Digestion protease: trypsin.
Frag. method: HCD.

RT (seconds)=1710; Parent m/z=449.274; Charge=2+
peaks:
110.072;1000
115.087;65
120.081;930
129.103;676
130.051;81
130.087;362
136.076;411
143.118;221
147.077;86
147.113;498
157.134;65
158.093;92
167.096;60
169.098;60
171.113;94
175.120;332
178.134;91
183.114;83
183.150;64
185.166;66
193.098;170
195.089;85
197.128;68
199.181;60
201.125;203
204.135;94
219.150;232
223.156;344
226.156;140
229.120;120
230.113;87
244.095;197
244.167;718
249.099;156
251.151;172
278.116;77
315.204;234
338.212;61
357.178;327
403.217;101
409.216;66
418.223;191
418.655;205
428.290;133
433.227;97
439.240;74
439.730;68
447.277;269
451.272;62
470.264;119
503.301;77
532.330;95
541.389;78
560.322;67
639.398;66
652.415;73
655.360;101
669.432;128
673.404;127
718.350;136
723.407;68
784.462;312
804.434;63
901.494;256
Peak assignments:
ion	m/z
y1-18	129.103
y1-17	130.087
y1	147.113
a2	201.125
y2-18	226.156
b2	229.120
y2	244.167
y3	315.204
b3	357.178
y4	428.290
b4	470.264
y6	669.432
y7	784.462
Sequence: IDQILAPK
Posterior probability: 99%
Chemical formula: C41H72N10O12 | Share of listed intensity explained: 33% | Bonds covered: 7 of 7 | Order not shown by the fragments: none